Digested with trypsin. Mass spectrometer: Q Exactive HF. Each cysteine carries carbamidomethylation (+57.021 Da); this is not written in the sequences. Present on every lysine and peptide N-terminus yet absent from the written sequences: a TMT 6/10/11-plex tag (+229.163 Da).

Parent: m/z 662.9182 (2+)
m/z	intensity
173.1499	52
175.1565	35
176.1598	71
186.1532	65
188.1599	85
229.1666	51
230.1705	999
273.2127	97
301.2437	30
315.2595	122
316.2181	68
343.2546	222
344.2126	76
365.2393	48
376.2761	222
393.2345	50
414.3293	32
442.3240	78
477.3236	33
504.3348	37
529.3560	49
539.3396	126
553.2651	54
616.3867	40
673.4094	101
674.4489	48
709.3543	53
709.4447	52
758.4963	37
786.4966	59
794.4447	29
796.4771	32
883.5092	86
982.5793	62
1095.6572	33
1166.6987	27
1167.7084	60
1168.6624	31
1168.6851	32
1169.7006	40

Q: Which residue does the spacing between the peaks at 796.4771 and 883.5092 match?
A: Difference 87.0321, in line with serine (S) (residue mass 87.0320).

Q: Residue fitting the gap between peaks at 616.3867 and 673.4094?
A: The two peaks differ by 57.0227; this matches glycine (G), residue mass 57.0215.

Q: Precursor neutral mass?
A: 1323.822 Da; that is (m/z − 1.00728) times 2.

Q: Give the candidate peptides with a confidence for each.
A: LVSSGIYK
Est. probability: 99%
Other contenders: none found

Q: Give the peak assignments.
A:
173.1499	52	n/a
175.1565	35	n/a
176.1598	71	n/a
186.1532	65	n/a
188.1599	85	n/a
229.1666	51	n/a
230.1705	999	intact tag
273.2127	97	n/a
301.2437	30	n/a
315.2595	122	a1
316.2181	68	n/a
343.2546	222	b1
344.2126	76	n/a
365.2393	48	n/a
376.2761	222	y1
393.2345	50	n/a
414.3293	32	a2
442.3240	78	b2
477.3236	33	n/a
504.3348	37	n/a
529.3560	49	b3
539.3396	126	y2
553.2651	54	n/a
616.3867	40	b4
673.4094	101	b5
674.4489	48	n/a
709.3543	53	n/a
709.4447	52	y4
758.4963	37	a6
786.4966	59	b6
794.4447	29	n/a
796.4771	32	y5
883.5092	86	y6
982.5793	62	y7
1095.6572	33	n/a
1166.6987	27	n/a
1167.7084	60	n/a
1168.6624	31	n/a
1168.6851	32	n/a
1169.7006	40	n/a

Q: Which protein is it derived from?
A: Anoctamin-6 (Ano6, Q6P9J9), residues 236 to 243.

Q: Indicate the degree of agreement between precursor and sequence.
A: We calculate m/z 662.9157, so the error is +3.8 ppm.

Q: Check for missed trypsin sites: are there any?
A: Count: 0.